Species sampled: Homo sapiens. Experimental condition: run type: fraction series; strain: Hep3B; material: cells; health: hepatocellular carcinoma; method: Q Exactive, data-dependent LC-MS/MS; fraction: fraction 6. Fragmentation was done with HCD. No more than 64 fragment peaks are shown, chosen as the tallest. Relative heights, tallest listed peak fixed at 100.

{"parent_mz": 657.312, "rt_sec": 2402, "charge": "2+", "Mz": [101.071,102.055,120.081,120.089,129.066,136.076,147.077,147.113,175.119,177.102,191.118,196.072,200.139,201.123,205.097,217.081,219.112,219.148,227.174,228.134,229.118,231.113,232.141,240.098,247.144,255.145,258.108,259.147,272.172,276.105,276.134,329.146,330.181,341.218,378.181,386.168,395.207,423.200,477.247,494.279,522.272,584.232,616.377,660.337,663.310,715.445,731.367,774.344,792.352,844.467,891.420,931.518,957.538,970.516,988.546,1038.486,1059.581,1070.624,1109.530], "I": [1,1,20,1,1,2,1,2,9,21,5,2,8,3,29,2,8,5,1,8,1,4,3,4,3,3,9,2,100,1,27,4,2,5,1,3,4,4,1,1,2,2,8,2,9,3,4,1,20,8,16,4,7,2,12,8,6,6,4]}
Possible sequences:
1. GFAFVEFEDPR (prob. 99%)
Backbone bonds with an ion: 7 of 10
Residues whose order the peaks leave open: G1-F2, F7-D9
Peak annotations: 175.119 [y(1)], 272.172 [y(2)], 663.310 [y(5)], 792.352 [y(6)], 891.420 [y(7)], 1038.486 [y(8)], 1109.530 [y(9)], 205.097 [b(2)], 276.134 [b(3)], 423.200 [b(4)], 522.272 [b(5)], 255.145 [y(2)-17], 774.344 [y(6)-18], 177.102 [a(2)], 395.207 [a(4)], 494.279 [a(5)], 191.118 [internal FA-28], 201.123 [internal VE-28], 219.112 [internal FA], 219.148 [internal FV-28], 229.118 [internal VE], 247.144 [internal FV], 102.055 [imm E], 120.081 [imm F]